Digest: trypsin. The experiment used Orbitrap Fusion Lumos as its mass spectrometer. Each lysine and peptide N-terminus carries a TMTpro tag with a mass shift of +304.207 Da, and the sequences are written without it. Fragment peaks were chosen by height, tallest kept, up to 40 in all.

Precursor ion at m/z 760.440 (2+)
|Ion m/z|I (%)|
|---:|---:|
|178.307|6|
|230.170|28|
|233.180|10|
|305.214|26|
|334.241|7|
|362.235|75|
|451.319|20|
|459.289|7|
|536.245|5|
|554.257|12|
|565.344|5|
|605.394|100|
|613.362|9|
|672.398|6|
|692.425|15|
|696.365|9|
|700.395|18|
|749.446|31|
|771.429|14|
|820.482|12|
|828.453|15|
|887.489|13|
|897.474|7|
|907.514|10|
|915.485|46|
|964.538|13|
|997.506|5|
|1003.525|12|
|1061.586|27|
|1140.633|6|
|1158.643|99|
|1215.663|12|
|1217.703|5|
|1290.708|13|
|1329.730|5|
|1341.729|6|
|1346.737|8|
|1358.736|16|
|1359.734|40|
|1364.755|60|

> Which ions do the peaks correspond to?
605.39 is y3, 1158.64 is y10, 362.24 is b1, 915.49 is b8, 749.45 is y5, 1061.59 is y9, 305.21 is cleaved tag, 451.32 is y1, 700.40 is b5, 828.45 is b7, 692.43 is y4, 771.43 is b6, 964.54 is y8, 887.49 is a8, 820.48 is y6, 907.51 is y7, 613.36 is b4, 334.24 is a1, 459.29 is b2, 897.47 is b8-18, 1140.63 is y10-18, 672.40 is a5

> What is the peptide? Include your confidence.
#1 GPPGSAGSPGK, probability 99%

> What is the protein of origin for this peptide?
Collagen alpha-1(I) chain (Col1a1, P11087), residues 1131 to 1141.